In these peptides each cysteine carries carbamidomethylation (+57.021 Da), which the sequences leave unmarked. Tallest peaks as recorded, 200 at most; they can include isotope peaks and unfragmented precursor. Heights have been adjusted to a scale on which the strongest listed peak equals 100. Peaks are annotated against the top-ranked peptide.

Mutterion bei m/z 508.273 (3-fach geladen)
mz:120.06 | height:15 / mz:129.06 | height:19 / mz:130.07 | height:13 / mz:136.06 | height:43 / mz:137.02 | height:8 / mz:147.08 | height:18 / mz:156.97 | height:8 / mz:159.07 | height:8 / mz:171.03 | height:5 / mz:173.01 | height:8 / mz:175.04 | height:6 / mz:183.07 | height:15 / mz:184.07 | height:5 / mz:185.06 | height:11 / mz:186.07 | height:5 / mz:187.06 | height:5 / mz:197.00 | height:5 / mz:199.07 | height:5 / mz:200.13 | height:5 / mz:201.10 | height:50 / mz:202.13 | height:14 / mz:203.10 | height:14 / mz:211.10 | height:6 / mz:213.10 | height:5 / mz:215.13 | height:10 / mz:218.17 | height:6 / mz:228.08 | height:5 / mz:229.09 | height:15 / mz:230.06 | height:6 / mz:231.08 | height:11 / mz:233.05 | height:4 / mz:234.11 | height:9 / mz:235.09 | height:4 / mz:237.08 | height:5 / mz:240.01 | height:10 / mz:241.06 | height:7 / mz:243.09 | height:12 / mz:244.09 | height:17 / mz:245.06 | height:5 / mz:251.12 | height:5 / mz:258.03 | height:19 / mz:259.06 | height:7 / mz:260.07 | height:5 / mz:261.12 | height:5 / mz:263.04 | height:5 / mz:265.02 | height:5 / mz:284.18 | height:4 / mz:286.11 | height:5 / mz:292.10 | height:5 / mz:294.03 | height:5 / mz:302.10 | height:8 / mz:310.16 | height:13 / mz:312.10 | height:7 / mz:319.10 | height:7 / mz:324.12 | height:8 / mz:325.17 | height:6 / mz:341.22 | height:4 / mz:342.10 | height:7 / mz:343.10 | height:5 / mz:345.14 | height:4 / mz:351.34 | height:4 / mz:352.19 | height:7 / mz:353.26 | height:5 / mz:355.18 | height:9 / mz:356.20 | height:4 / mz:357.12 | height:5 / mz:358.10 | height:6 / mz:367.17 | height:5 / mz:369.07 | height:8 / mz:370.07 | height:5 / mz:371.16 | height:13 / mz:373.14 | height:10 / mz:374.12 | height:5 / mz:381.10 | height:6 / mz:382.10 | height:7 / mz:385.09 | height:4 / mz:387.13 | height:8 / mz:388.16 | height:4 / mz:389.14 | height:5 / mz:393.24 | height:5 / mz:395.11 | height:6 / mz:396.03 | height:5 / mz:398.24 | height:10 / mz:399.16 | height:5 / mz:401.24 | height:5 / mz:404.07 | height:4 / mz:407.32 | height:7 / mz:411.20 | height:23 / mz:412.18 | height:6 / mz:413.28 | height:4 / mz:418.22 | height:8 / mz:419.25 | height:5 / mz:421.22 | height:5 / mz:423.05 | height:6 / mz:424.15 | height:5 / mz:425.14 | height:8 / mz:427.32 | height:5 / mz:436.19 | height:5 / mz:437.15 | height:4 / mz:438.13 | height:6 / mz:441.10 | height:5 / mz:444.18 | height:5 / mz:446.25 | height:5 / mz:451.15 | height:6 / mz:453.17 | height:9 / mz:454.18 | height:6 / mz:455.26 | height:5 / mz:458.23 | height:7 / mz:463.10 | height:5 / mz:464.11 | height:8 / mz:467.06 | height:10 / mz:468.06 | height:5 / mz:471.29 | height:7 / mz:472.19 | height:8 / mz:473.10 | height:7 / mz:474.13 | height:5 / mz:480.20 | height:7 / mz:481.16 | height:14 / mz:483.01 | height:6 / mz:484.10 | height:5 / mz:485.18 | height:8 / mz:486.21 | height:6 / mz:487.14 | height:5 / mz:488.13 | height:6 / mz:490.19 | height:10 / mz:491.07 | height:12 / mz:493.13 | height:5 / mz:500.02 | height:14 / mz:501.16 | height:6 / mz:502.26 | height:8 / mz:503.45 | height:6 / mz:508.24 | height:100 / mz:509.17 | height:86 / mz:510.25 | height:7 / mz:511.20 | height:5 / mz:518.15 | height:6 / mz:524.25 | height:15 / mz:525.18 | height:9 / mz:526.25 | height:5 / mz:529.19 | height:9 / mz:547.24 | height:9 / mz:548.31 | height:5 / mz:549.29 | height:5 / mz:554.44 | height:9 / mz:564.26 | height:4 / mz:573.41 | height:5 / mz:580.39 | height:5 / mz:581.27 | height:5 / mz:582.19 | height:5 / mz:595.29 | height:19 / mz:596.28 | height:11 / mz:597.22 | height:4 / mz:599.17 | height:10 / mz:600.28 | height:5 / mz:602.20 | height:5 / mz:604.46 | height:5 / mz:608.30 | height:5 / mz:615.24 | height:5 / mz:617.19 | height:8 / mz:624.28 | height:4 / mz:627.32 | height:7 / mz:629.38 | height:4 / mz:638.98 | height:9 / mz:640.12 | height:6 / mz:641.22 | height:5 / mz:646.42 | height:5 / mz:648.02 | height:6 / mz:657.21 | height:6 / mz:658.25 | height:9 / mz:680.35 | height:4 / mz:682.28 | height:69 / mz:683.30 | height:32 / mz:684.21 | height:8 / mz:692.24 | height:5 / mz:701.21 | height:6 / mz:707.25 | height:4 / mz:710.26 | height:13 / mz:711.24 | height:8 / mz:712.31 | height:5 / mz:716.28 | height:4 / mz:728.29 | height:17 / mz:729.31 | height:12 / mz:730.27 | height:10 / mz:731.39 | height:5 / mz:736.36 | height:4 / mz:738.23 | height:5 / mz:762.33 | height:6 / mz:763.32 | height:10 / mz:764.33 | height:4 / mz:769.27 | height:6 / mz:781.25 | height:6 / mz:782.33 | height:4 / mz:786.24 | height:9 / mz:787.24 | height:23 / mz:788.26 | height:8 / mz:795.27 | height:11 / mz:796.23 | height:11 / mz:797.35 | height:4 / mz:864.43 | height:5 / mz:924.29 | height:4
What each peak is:
147.08 → y1
310.16 → y2
411.20 → y3
524.25 → y4
595.29 → y5
682.28 → y6
398.24 → y7++
648.02 → y11++
229.09 → b2
471.29 → b4
599.17 → b5
728.29 → b6
129.06 → y1-H2O
211.10 → b2-H2O
324.12 → b3-H2O
453.17 → b4-H2O
201.10 → a2
136.06 → immonium Y
600.28 → b5 isotope
683.30 → y6 isotope
Match: EVLEQEISAITYK - firm, 99%
Elemental formula: C68H111N15O24
Calculated mass: 1521.7926 Da
Backbone bonds with an ion: 10 of 12

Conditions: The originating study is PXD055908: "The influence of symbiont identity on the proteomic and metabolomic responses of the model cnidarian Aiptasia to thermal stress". Sample source (organism): Exaiptasia diaphana. The sample: material: host tissue fraction (symbionts removed). Enzyme used for proteolysis: trypsin. Note that the data were acquired on Orbitrap Fusion Lumos with HCD fragmentation. The fragment scans are low resolution (about ±0.5 m/z).